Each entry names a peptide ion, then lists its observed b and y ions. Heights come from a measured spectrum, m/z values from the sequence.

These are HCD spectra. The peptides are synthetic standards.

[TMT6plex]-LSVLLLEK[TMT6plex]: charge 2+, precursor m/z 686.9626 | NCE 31
343.254 <880> b1
376.276 <860> y1
430.286 <570> b2
505.318 <680> y2
529.355 <770> b3
618.402 <850> y3
642.439 <880> b4
731.486 <820> y4
755.523 <900> b5
844.570 <880> y5
868.607 <550> b6
943.639 <300> y6
997.649 <460> b7
1030.671 <1000> y7

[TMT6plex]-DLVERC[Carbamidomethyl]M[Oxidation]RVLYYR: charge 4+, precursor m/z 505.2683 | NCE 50
175.119 <530> y1
338.182 <120> y2
345.197 <1000> b1
421.750 <80> b5++
435.253 <40> y6++
458.281 <380> b2
501.246 <200> y3
501.766 <30> b6++
557.350 <140> b3
614.330 <150> y4
686.392 <60> b4
713.398 <70> y5

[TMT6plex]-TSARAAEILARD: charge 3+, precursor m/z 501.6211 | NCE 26
134.045 <91> y1
323.198 <659> b4++
361.183 <296> y3
394.235 <182> b6++
458.756 <773> b7++
474.267 <773> y4
515.298 <637> b8++
571.840 <1000> b9++
586.823 <205> y11++
587.351 <841> y5
607.359 <886> b10++
716.394 <409> y6
787.431 <387> y7
858.468 <409> y8

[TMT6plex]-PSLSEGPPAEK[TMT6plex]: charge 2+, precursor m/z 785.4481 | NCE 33
376.276 <650> y1
385.734 <60> y5++
414.255 <360> b2
505.318 <200> y2
527.339 <380> b3
576.355 <40> y3
614.371 <320> b4
673.408 <260> y4
743.414 <820> b5
770.461 <860> y5
800.435 <650> b6
827.482 <1000> y6
897.488 <100> b7
956.525 <230> y7
1043.557 <500> y8
1065.578 <120> b9
1156.641 <100> y9
1194.620 <210> b10
1243.673 <80> y10

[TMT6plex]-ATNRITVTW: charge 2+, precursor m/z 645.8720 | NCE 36
205.097 <847> y1
301.207 <444> b1
306.145 <1000> y2
336.703 <611> b4++
393.245 <97> b5++
402.255 <250> b2
443.769 <431> b6++
493.303 <472> b7++
516.298 <264> b3
543.827 <639> b8++
672.399 <97> b4
775.446 <167> y6
886.531 <208> b6
889.489 <167> y7
985.599 <181> b7
990.537 <458> y8
1086.647 <181> b8

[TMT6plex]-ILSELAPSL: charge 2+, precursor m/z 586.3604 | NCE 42
132.102 <30> y1
219.134 <240> y2
316.187 <410> y3
343.254 <310> b1
387.224 <10> y4
456.338 <220> b2
543.370 <200> b3
672.413 <1000> b4
785.497 <370> b5
856.534 <110> b6

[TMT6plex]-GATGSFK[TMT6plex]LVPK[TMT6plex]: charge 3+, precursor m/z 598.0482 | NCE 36
287.192 <50> b1
358.229 <70> b2
376.276 <90> y1
459.276 <50> b3
473.328 <1000> y2
516.298 <30> b4
521.873 <60> y5++
554.332 <330> b7++
572.397 <140> y3
595.407 <40> y6++
603.330 <60> b5
610.874 <500> b8++
638.923 <40> y7++
660.408 <630> b9++
667.434 <70> y8++
685.481 <80> y4
717.958 <100> y9++
750.398 <60> b6
753.476 <40> y10++
1107.656 <30> b7
1220.740 <60> b8
1319.809 <80> b9

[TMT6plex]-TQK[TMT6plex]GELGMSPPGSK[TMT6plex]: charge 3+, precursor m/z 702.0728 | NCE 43
309.195 <310> y4++
331.218 <140> b1
357.721 <190> y5++
376.276 <270> y1
408.771 <60> b3++
437.282 <60> b4++
459.276 <220> b2
463.308 <190> y2
501.803 <640> b5++
520.329 <420> y3
558.345 <320> b6++
586.856 <760> b7++
617.382 <1000> y4
652.376 <180> b8++
695.892 <100> b9++
714.435 <590> y5
801.467 <120> y6
816.534 <50> b3
873.556 <20> b4
887.500 <20> y13++
989.529 <30> y8
1002.598 <80> b5
1102.613 <20> y9
1115.682 <30> b6
1172.704 <80> b7
1303.744 <20> b8
1390.776 <20> b9

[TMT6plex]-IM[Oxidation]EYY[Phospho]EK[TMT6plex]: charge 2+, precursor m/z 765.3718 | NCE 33
343.254 <1000> b1
376.276 <580> y1
490.290 <180> b2
505.318 <170> y2
594.248 <30> y6++
619.332 <230> b3
748.348 <230> y3
782.396 <110> b4
911.411 <360> y4
1025.425 <50> b5
1040.454 <90> y5
1154.468 <140> b6
1187.489 <250> y6

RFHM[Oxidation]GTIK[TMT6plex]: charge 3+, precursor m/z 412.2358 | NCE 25
221.121 <180> b3++
245.184 <40> y2++
294.639 <270> b4++
295.707 <20> y3++
304.177 <60> b2
323.150 <230> b5++
373.674 <220> b6++
376.276 <1000> y1
397.736 <40> y5++
430.216 <30> b7++
441.236 <550> b3
466.265 <20> y6++
489.360 <660> y2
588.271 <20> b4
590.407 <180> y3
645.293 <20> b5
647.429 <330> y4
746.340 <60> b6
794.464 <20> y5

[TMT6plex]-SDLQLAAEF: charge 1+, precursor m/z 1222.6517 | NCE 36
317.202 <70> b1
432.229 <790> b2
545.313 <400> b3
673.372 <1000> b4
786.456 <430> b5
857.493 <310> b6
928.530 <90> b7
1057.573 <40> b8

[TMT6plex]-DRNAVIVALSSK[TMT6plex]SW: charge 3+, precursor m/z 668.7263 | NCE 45
205.097 <100> y1
251.153 <130> b2++
292.129 <80> y2
308.174 <340> b3++
343.693 <600> b4++
345.197 <170> b1
393.227 <980> b5++
449.769 <1000> b6++
499.303 <680> b7++
501.298 <60> b2
534.822 <390> b8++
591.364 <110> b9++
615.341 <60> b3
634.880 <20> b10++
649.387 <150> y3
686.378 <180> b4
736.419 <220> y4
785.447 <450> b5
823.451 <410> y5
898.531 <270> b6
936.535 <140> y6
997.599 <100> b7
1007.572 <150> y7
1068.636 <90> b8
1106.641 <50> y8

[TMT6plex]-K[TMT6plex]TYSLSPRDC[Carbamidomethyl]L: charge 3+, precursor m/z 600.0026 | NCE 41
132.102 <80> y1
292.133 <140> y2
294.218 <240> b1++
344.742 <280> b2++
407.159 <20> y3
426.273 <380> b3++
469.789 <1000> b4++
526.331 <570> b5++
563.261 <40> y4
569.847 <700> b6++
587.428 <90> b1
618.374 <80> b7++
660.313 <230> y5
696.424 <30> b8++
747.345 <230> y6
851.539 <50> b3
860.429 <90> y7
938.571 <70> b4
947.461 <150> y8
1051.655 <40> b5
1110.525 <80> y9
1138.687 <50> b6
1211.573 <140> y10